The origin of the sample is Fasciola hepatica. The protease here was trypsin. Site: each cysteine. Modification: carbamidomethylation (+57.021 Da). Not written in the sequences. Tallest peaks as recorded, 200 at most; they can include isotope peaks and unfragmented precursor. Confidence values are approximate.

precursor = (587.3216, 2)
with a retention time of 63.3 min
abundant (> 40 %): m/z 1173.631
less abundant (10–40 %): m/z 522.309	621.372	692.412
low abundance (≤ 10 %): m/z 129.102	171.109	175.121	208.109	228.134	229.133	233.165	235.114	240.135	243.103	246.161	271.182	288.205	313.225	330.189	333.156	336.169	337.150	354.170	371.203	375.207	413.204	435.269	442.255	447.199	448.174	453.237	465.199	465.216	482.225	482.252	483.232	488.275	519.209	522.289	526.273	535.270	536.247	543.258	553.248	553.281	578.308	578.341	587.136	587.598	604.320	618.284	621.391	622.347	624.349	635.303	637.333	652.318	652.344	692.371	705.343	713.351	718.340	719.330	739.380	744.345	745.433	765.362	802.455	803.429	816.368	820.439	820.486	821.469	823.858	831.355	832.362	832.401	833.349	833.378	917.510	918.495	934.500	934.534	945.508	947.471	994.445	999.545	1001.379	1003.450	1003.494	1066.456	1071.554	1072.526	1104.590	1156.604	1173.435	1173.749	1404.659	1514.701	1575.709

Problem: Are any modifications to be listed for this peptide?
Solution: Yes. Present: cyclisation to pyroglutamate on the N-terminus.

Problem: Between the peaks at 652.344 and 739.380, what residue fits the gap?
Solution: gap=87.036; residue=serine (S); residue mass=87.032

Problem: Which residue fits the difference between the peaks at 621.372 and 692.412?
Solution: The observed gap, 71.040, agrees with the residue mass of alanine (A), 71.037.

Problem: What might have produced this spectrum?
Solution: (-17.03)-QKNQAVSFLR (0.99)

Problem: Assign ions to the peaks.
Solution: y1 (175.121), b2 (240.135), y2-17 (271.182), y2 (288.205), b3-18 (336.169), b3-17 (337.150), internal-KNQ (371.203), y3 (435.269), b4-17 (465.216), y4 (522.309), b5-18 (535.270), b5-17 (536.247), b5 (553.281), p-18^2 (578.308), y5 (621.372), a6 (624.349), b6-17 (635.303), b6 (652.344), y6 (692.412), b7 (739.380), y7-18 (802.455), y7-17 (803.429), y7 (820.486), y8 (934.500), b9 (999.545)

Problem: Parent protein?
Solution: Charged multivesicular body protein 1 (D915_010968, A0A2H1BSG0), residues 55 to 64.

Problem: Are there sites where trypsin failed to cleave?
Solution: The missed-cleavage count is 1, with no cut after K2.

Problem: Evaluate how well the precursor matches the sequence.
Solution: Calculated m/z: 587.3224; error: -1.3 ppm.

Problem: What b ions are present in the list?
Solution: b2, b5, b6, b7 and b9.